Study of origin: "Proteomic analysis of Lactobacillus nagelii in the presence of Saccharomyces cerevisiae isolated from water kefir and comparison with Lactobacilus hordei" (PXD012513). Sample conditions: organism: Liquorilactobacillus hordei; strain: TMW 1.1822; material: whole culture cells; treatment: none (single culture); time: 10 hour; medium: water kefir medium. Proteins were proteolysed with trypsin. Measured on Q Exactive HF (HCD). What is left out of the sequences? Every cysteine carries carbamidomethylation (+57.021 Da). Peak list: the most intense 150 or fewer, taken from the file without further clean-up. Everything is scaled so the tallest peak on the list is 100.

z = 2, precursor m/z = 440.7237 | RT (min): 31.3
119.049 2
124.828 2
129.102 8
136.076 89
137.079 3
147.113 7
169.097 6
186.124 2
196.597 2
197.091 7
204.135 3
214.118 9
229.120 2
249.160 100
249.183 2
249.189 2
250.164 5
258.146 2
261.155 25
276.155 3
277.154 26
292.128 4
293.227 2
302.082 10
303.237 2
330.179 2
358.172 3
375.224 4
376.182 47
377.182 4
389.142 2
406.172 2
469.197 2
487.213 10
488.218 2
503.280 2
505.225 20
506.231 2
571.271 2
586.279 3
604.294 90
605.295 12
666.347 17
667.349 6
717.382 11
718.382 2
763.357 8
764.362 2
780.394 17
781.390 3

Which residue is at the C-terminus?
That is lysine (K).

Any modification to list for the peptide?
Yes, namely deamidation on N5.

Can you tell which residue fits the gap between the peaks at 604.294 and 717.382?
Peak-to-peak difference 113.088; matches leucine or isoleucine (L/I), residue mass 113.084.

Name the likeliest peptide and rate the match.
YIVEN[+0.9840]GGK
P(correct): 0.99

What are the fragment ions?
249.160 -> a2+ | 604.294 -> y6+ | 136.076 -> imm. Y | 376.182 -> y4+ | 277.154 -> b2+ | 261.155 -> y3+ | 505.225 -> y5+ | 605.295 -> y6+ isotope | 717.382 -> y7+ | 487.213 -> y5-H2O+ | 129.102 -> y1-H2O+ | 147.113 -> y1+ | 250.164 -> a2+ isotope | 377.182 -> y4+ isotope | 137.079 -> imm. Y isotope | 358.172 -> y4-H2O+ | 204.135 -> y2+ | 586.279 -> y6-H2O+ | 229.120 -> int(VE) | 506.231 -> y5+ isotope | 718.382 -> y7+ isotope | 488.218 -> y5-H2O+ isotope | 186.124 -> y2-H2O+

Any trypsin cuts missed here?
Missed sites: 0.

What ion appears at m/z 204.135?
The m/z 204.135 peak is y2+, meaning the last 2 residues (GK), charge 1+.

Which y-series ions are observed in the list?
y1, y2, y3, y4, y5, y6 and y7.